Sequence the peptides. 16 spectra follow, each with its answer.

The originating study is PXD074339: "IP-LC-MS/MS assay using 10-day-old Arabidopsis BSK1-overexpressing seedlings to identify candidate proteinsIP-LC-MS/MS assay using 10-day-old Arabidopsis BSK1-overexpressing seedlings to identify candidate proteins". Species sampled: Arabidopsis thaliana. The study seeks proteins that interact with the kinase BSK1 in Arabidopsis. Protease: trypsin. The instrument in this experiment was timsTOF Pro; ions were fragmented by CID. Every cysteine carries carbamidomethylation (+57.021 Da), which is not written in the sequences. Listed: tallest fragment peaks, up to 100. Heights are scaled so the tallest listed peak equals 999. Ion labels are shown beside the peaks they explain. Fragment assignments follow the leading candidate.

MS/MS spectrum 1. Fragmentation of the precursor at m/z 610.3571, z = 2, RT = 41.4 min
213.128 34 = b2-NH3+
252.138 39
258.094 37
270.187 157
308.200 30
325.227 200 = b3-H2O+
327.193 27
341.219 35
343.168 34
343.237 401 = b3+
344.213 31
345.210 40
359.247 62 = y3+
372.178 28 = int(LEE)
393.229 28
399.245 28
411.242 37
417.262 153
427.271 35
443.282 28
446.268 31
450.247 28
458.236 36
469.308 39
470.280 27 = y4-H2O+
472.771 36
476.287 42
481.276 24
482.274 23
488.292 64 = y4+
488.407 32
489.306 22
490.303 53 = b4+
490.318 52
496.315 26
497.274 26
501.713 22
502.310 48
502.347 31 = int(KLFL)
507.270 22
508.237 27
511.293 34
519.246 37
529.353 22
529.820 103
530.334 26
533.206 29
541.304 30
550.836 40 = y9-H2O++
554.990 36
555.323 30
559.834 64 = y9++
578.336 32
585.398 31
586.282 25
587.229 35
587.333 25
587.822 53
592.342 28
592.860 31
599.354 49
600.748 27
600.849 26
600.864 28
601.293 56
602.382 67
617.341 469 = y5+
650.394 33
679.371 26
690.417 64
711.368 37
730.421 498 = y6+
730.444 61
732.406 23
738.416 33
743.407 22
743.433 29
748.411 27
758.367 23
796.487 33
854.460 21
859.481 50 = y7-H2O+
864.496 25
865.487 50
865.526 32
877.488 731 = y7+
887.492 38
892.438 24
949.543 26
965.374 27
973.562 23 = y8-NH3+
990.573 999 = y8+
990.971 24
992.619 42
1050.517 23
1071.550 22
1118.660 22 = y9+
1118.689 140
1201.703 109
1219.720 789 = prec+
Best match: TKLFLEEIAR
Probability: 99%

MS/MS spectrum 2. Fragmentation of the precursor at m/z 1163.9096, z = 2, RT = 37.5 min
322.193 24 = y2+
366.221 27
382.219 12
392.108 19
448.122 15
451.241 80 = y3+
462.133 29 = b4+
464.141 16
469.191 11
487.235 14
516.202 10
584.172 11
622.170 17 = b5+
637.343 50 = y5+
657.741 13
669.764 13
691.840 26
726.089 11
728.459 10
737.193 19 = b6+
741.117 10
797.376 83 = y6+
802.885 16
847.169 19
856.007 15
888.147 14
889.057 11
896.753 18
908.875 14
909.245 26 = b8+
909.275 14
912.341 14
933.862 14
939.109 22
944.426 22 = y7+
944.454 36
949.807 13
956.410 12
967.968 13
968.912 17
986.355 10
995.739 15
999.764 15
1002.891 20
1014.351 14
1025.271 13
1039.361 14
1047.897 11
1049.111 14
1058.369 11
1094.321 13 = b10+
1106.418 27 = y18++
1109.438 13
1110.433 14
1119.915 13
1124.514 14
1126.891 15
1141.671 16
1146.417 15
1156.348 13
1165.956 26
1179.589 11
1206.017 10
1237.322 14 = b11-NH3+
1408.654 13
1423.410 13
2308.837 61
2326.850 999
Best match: DCDACDGDGQCEFCSVEFR
Probability: 90%

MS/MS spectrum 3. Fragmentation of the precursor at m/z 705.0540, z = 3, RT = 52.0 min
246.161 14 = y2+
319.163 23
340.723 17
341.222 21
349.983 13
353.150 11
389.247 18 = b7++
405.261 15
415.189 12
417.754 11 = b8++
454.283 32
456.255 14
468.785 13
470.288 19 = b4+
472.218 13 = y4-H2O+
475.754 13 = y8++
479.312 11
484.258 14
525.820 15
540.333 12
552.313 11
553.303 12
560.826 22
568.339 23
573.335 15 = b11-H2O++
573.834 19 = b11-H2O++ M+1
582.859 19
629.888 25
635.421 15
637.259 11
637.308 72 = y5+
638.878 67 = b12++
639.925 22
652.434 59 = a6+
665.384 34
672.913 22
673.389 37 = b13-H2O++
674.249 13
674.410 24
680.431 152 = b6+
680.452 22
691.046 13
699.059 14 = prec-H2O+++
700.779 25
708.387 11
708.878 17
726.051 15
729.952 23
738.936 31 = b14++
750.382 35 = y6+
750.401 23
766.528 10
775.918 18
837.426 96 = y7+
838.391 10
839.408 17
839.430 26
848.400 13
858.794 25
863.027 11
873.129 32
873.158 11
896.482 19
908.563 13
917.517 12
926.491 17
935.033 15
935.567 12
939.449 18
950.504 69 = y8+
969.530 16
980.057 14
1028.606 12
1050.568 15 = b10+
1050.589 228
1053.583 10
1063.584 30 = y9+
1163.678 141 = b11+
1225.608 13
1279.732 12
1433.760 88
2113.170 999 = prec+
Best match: RGQKPLPGTDIISLFEDAR
Probability: 99%

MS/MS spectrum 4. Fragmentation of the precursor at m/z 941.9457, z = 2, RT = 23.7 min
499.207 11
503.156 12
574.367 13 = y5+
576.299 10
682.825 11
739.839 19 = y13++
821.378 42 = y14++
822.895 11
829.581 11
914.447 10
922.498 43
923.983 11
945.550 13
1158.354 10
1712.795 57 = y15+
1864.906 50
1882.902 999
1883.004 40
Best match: GLAYDTSDDQQDITRGK
Probability: 90%

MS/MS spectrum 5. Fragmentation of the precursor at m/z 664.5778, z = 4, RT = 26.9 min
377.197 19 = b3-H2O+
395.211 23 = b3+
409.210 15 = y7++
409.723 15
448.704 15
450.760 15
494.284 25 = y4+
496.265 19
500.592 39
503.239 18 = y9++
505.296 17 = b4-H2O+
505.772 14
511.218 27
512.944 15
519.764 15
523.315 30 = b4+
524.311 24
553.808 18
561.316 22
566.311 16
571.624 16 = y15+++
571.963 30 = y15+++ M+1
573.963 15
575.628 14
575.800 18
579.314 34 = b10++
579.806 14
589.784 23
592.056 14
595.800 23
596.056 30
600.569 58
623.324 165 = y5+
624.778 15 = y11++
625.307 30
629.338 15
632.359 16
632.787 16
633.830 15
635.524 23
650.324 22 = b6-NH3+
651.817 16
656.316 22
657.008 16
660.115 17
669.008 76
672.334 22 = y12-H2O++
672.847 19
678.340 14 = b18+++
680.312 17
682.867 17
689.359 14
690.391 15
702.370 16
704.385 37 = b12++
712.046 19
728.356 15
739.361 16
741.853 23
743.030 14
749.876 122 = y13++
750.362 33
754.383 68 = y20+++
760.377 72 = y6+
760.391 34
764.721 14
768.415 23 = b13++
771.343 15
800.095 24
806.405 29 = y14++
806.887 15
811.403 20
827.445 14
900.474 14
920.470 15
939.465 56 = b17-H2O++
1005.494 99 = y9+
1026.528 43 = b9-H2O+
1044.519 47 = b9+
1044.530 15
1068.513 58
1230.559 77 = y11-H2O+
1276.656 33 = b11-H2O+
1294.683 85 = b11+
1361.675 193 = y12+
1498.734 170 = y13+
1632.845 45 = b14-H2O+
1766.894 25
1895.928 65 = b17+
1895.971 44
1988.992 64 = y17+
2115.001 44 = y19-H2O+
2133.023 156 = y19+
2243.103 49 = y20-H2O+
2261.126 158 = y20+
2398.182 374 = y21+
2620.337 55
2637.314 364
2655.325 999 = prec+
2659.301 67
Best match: EKHKGSFETIHIQDSTGHEFATR
Probability: 90%

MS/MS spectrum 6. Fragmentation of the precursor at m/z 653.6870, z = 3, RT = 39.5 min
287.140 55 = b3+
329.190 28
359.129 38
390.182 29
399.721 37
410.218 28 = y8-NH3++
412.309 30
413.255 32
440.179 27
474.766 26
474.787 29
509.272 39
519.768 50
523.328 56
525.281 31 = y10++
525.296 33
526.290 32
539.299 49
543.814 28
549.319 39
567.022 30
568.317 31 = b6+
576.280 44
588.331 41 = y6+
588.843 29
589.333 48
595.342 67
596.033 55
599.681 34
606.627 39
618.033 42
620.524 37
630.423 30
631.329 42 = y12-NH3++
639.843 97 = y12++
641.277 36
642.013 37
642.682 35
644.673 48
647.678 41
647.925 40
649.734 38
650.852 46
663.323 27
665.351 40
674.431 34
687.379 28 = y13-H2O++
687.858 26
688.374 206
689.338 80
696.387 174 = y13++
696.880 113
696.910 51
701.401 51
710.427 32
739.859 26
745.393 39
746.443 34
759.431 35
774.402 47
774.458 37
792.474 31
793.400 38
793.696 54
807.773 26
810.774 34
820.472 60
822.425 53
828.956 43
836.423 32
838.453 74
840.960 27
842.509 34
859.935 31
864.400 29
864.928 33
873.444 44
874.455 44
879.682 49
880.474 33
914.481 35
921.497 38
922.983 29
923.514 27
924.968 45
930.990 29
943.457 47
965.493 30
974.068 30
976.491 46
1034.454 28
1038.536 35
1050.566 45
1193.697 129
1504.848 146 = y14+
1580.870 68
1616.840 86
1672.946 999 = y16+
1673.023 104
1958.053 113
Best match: TGQPAILQTNVFTGGKGNR
Probability: 90%

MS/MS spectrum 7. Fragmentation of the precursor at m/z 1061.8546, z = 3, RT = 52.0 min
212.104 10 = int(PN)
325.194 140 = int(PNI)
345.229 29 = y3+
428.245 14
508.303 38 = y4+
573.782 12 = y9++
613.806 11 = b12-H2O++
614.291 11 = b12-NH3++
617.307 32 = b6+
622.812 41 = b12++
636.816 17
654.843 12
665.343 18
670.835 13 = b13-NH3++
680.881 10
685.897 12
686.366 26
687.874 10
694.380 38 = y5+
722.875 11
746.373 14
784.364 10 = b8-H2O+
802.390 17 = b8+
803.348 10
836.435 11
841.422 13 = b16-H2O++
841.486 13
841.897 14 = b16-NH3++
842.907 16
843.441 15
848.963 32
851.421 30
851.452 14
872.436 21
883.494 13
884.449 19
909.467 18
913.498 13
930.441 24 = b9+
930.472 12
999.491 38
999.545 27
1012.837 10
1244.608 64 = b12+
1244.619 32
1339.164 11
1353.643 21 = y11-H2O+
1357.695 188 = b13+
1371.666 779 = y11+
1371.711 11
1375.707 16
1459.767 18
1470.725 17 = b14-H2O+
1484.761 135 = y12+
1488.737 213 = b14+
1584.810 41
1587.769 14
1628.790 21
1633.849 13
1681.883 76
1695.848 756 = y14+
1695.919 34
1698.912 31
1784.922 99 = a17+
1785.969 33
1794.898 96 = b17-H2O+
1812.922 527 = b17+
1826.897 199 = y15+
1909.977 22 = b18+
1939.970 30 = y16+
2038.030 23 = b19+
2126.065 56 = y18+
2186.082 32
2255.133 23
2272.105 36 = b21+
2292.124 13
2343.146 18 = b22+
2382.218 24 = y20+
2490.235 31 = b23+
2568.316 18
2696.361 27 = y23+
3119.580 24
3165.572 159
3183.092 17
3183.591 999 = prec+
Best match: IAATMENAQKGEIMPNIPQM[Oxidation]SAFWYAVR
Probability: 99%

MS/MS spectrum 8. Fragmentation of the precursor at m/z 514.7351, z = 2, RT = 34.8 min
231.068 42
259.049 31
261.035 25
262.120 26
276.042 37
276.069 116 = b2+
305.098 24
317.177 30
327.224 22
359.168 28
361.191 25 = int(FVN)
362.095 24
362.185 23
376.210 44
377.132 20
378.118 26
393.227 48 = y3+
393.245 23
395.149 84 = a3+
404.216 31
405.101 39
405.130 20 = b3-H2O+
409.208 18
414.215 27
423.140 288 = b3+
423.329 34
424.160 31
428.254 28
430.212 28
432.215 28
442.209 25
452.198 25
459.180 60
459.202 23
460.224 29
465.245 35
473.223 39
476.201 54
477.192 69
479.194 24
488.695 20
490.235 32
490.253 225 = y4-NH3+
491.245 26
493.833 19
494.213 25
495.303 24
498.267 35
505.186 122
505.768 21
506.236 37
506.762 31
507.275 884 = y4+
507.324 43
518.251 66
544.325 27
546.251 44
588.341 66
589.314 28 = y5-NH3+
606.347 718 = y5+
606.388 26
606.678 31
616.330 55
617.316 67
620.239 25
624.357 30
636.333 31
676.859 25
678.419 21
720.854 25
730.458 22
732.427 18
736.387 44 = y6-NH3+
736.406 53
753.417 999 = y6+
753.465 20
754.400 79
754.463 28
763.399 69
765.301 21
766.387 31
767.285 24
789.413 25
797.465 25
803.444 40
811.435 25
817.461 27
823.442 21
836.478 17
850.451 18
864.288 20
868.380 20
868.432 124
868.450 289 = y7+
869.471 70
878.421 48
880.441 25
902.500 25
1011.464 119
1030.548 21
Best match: CDFVNFAR
Probability: 99%

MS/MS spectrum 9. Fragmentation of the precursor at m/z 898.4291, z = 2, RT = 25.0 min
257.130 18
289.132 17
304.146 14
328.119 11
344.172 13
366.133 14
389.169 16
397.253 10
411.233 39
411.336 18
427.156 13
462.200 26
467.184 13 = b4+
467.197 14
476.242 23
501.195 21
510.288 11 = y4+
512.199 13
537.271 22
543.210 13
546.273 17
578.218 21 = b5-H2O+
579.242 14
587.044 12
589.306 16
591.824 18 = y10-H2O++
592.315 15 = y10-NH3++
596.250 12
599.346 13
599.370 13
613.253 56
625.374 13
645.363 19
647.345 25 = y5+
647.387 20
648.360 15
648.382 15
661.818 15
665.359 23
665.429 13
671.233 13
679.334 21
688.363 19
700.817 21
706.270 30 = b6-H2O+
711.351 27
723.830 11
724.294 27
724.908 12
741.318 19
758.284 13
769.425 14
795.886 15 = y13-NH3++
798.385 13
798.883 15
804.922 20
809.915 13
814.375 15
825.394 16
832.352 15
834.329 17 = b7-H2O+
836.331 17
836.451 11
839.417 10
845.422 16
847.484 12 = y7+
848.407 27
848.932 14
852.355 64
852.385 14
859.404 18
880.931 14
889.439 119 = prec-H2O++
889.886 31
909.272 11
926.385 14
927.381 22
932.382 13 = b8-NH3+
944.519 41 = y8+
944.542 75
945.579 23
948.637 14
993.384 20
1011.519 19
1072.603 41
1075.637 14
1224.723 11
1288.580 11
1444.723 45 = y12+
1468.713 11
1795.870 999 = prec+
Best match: TSYDEQQPTVHVTYK
Probability: 90%

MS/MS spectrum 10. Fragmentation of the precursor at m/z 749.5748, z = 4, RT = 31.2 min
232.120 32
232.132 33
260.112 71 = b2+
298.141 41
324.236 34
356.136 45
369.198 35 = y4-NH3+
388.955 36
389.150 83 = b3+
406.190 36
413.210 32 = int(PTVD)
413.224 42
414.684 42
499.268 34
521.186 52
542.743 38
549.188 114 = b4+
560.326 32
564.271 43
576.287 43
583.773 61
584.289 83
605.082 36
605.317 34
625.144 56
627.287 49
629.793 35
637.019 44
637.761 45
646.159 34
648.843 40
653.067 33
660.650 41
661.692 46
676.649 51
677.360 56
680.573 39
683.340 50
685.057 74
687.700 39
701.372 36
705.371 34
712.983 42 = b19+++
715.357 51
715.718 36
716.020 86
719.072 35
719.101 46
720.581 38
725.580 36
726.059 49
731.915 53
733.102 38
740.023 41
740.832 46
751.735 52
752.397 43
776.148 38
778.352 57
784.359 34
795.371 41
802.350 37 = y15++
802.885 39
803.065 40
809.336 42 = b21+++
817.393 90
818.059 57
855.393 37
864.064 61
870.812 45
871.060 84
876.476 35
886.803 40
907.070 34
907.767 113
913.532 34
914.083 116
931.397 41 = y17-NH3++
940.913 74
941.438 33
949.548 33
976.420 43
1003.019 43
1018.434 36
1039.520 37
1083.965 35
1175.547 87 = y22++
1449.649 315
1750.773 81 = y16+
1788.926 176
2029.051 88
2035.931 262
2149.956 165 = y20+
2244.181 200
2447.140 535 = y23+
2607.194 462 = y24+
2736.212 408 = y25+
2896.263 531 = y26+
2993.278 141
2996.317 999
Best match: VCECPTVDGVQFKGDGYSHCEPSGPGR
Probability: 90%

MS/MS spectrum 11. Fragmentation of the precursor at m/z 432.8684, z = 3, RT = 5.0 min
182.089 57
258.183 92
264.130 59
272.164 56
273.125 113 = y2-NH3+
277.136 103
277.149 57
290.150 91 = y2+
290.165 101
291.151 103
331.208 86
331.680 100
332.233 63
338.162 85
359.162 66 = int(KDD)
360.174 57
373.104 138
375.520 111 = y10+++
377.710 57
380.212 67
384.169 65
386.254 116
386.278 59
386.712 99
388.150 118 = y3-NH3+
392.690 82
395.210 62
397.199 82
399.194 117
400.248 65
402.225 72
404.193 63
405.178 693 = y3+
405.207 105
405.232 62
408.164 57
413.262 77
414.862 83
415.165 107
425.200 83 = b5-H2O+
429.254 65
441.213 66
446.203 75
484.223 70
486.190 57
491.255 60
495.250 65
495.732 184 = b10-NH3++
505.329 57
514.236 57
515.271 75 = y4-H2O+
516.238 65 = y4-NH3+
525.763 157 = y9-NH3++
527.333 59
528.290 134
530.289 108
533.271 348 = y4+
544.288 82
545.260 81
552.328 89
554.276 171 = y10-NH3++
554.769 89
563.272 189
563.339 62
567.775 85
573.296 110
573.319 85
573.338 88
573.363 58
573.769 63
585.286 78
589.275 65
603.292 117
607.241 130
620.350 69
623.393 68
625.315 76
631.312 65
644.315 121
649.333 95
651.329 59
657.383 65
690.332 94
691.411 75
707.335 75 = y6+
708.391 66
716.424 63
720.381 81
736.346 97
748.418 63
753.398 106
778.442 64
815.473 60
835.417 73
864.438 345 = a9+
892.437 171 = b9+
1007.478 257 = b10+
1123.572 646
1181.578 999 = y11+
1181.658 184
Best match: DGGGRFSSKDDR
Probability: 90%

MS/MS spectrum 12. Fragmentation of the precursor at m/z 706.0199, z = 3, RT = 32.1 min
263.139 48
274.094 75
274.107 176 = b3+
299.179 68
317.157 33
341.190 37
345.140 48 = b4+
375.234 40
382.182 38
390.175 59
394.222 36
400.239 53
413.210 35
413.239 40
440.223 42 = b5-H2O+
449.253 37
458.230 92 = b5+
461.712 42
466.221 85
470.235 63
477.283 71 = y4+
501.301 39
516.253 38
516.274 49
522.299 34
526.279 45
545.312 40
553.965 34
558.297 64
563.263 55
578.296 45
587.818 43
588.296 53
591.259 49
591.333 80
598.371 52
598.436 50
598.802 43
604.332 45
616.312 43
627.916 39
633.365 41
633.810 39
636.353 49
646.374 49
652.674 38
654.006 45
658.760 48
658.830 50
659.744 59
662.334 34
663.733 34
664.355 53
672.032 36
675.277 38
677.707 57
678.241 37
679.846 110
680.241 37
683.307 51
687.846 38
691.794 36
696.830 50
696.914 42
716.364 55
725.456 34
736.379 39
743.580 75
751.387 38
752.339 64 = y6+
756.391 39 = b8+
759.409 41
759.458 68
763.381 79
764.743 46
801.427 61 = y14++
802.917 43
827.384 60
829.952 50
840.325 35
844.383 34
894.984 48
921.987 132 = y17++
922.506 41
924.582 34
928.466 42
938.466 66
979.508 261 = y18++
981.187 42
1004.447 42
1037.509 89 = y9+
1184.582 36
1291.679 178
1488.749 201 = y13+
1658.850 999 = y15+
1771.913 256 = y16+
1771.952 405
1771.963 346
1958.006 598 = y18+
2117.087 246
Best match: SADALGIQSVHVVSCDSSKR
Probability: 90%

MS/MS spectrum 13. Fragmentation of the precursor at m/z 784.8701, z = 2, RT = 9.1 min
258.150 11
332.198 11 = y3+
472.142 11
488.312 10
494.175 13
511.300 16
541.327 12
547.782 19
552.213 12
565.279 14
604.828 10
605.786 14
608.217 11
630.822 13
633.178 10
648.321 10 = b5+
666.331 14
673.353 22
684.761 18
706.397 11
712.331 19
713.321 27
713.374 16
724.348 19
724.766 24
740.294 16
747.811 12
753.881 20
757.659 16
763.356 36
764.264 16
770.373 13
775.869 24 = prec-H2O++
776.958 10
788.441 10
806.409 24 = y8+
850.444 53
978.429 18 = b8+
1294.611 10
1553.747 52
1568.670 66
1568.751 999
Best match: SQRFEDTNTASGQK
Probability: 90%

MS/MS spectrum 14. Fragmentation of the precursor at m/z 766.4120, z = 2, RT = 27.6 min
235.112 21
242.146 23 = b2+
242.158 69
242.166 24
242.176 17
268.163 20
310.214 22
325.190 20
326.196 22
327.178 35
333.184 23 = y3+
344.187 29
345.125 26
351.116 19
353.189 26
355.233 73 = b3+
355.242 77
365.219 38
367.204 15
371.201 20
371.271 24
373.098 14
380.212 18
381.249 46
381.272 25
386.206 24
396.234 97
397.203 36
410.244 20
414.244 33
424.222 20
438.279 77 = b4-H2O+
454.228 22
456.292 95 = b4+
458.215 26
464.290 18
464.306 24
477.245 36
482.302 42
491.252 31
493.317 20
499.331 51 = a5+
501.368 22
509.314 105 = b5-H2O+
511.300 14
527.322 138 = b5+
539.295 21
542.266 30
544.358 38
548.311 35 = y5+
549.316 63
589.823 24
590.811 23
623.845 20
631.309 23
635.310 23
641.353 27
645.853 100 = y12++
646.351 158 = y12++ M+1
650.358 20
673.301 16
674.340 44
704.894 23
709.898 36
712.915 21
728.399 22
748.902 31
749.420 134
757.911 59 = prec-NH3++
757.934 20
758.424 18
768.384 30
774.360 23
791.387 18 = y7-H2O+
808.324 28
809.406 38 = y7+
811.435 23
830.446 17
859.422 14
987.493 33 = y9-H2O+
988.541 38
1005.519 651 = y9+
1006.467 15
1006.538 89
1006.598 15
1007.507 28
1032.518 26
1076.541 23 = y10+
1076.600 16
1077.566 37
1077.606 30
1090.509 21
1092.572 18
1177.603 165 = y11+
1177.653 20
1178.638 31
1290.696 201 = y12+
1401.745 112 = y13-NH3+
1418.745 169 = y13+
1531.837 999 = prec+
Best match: LQLTAPVCTSKGEK
Probability: 90%

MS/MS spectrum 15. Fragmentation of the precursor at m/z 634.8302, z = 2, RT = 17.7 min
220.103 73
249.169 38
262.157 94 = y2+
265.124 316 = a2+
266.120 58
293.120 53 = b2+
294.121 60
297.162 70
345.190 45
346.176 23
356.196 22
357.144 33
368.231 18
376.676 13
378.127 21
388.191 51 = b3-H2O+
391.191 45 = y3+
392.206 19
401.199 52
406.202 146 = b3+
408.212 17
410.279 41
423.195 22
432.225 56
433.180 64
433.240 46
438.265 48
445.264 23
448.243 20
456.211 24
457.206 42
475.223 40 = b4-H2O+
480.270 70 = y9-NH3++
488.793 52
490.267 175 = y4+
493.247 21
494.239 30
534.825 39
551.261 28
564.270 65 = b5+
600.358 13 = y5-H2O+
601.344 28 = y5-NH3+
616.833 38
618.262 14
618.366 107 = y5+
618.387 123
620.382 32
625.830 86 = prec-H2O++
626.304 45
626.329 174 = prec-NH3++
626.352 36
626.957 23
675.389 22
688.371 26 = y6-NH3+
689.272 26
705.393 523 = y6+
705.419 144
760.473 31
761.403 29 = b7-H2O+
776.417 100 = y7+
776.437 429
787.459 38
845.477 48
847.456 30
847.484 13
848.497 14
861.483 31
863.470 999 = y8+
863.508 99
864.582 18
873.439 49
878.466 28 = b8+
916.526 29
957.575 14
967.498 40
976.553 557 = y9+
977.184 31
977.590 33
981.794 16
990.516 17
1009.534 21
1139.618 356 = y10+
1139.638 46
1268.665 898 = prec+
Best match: EYISASKVESR
Probability: 99%

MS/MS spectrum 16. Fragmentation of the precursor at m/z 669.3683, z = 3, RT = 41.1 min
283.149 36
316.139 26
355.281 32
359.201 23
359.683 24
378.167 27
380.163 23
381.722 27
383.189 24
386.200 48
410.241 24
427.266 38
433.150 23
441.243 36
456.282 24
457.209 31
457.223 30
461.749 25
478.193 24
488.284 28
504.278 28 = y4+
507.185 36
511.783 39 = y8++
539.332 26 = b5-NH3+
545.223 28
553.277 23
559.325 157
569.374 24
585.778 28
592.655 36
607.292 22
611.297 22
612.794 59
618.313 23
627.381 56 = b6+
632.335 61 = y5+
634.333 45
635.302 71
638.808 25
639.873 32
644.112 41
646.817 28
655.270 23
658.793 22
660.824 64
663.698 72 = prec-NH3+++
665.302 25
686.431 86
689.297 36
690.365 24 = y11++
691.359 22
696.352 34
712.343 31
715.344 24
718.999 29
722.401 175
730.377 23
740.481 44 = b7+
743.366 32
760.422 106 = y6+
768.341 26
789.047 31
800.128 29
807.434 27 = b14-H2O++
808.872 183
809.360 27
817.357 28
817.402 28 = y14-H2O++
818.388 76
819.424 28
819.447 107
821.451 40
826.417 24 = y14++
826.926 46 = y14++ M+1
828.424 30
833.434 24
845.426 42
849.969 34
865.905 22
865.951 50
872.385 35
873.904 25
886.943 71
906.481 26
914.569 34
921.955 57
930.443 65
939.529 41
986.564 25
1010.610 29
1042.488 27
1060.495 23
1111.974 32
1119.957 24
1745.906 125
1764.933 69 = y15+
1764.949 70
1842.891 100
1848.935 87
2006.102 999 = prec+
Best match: KLINSAIEDYVKQEDLK
Probability: 90%